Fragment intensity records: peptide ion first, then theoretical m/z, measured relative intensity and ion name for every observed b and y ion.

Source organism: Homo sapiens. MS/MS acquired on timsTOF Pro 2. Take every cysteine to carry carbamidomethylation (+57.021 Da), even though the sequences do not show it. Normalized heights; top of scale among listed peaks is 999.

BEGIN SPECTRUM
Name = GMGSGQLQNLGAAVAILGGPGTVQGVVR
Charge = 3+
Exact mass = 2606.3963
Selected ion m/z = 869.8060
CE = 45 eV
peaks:
390.14 / 228 = b5; 430.28 / 312 = y4; 456.77 / 309 = y9^2
485.28 / 162 = y10^2; 518.20 / 286 = b6; 558.34 / 497 = y5
570.33 / 152 = y12^2; 631.29 / 110 = b7; 657.40 / 145 = y6
758.45 / 237 = y7; 759.35 / 108 = b8; 811.47 / 138 = y18^2
815.47 / 209 = y8; 873.39 / 173 = b9; 912.53 / 267 = y9
969.55 / 176 = y10; 986.47 / 35 = b10; 1026.57 / 999 = y11
1043.49 / 16 = b11; 1114.53 / 94 = b12; 1139.65 / 166 = y12
1185.57 / 213 = b13; 1252.74 / 160 = y13; 1323.77 / 117 = y14
1355.67 / 220 = b15; 1468.76 / 77 = b16; 1695.88 / 65 = b19
END SPECTRUM

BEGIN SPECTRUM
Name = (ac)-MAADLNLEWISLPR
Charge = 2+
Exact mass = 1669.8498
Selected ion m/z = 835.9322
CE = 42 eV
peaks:
431.16 / 279 = b4; 544.24 / 363 = b5; 771.37 / 315 = b7
771.45 / 999 = y6; 900.41 / 272 = b8; 900.49 / 340 = y7
1127.62 / 285 = y9
END SPECTRUM

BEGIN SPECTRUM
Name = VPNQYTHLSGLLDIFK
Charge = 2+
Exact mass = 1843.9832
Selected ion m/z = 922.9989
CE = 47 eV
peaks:
294.18 / 507 = y2; 522.29 / 673 = y4; 635.38 / 999 = y5
840.40 / 717 = b7; 892.51 / 405 = y8; 953.48 / 326 = b8
1040.52 / 717 = b9; 1142.66 / 811 = y10; 1323.71 / 803 = b12
END SPECTRUM

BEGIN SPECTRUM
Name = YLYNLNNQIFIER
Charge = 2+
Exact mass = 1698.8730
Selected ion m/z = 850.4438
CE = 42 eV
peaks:
277.15 / 383 = b2; 304.16 / 532 = y2; 440.22 / 519 = b3
554.26 / 330 = b4; 564.31 / 999 = y4; 667.34 / 222 = b5
677.40 / 193 = y5; 781.39 / 342 = b6; 805.46 / 322 = y6
895.43 / 387 = b7; 919.50 / 121 = y7; 1033.54 / 532 = y8
1146.63 / 451 = y9; 1260.67 / 149 = y10; 1423.73 / 342 = y11
END SPECTRUM

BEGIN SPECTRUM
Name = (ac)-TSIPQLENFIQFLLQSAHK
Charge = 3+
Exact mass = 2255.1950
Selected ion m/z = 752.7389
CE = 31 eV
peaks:
683.38 / 589 = y6; 723.40 / 468 = y12^2; 787.92 / 668 = y13^2
844.46 / 999 = y14^2; 908.49 / 515 = y15^2; 957.02 / 678 = y16^2
1013.56 / 473 = y17^2
END SPECTRUM